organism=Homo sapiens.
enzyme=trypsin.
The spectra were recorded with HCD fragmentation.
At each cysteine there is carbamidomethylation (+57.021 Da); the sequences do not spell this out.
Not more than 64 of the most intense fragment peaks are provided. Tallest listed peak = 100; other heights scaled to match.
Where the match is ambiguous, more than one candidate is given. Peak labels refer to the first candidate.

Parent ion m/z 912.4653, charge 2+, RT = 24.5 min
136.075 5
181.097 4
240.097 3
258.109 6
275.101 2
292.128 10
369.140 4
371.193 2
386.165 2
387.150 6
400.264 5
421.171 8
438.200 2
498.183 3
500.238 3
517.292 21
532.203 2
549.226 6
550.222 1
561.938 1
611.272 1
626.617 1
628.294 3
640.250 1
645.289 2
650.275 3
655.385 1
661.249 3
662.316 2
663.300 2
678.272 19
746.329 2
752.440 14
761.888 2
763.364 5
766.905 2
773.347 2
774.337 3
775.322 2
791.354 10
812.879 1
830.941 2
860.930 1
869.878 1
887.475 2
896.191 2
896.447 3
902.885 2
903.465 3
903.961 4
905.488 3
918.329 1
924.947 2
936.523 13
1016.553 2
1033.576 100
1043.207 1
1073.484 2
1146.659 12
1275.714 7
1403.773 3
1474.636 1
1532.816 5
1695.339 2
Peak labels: 136.08 (Y immonium), 240.10 (int. QE-H2O), 258.11 (int. QE), 275.10 (b2-NH3+), 292.13 (b2+), 369.14 (int. EQE-H2O), 371.19 (int. QEL), 386.17 (int. QEQ), 387.15 (int. EQE), 400.26 (y3+), 421.17 (b3+), 517.29 (y10++), 532.20 (b4-NH3+), 549.23 (b4+), 650.28 (a5+), 655.39 (y6+), 661.25 (b5-NH3+), 678.27 (b5+), 752.44 (y7+), 763.36 (a6+), 766.91 (y14++), 773.35 (b6-H2O+), 774.34 (b6-NH3+), 791.35 (b6+), 830.94 (y15++), 903.47 (p-H2O++), 903.96 (p-NH3++), 936.52 (y9+), 1016.55 (y10-NH3+), 1033.58 (y10+), 1146.66 (y11+), 1275.71 (y12+), 1403.77 (y13+), 1532.82 (y14+)
Ranked matches:
* YQEQELPPSPPSAPRK, 99%
Chemical formula: C81H126N22O26
Error: -2.9 ppm
Explained intensity: 84%
Backbone bonds with an ion: 10 of 15
Precursor neutral mass: 1822.916 Da
Order not fixed by the main ion series: P8-S9, P11-A13, P14-K16